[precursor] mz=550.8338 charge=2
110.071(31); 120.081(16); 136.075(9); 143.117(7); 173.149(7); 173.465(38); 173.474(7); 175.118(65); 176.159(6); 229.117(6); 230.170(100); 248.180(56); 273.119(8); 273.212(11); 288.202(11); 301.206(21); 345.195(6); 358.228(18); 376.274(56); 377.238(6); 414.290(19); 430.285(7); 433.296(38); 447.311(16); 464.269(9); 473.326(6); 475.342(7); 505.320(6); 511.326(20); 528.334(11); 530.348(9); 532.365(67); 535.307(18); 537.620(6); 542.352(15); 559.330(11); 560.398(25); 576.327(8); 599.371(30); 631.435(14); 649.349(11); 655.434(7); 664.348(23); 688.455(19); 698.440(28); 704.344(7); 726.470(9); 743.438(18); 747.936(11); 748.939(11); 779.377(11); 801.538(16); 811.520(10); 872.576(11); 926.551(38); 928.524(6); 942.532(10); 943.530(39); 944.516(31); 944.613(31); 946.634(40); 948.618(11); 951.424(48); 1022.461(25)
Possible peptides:
1. [TMT6plex]-QGLAVLDR: 0.95
PTMs: a TMT 6/10/11-plex tag on the N-terminus
Chemical formula: C45[13C]4H86N13[15N]O14
Monoisotopic mass: 1099.6552 Da
Intensity explained: 25%
Cleavages seen: 6 of 7
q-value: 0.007
Source protein: SMP-30/Gluconolactonase/LRE-like region domain-containing protein (CTHT_0024290, G0S5C2)
Protein positions: 88-95
Organism: Chaetomium thermophilum
Measured neutral mass: 1099.653 Da
Order not shown by the fragments: G2-L3
Fragment annotation:
y1	175.12
y7	743.44
b1	358.23
b3	528.33
b4	599.37
b5	698.44
b6	811.52
b7	926.55
y2-NH3	273.12
intact tag	230.17

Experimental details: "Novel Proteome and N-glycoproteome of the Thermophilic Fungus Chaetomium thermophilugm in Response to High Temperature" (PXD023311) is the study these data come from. Source organism: Thermochaetoides thermophila. Proteins were cut into peptides with trypsin. Precursors were fragmented using HCD; instrument: Q Exactive Plus.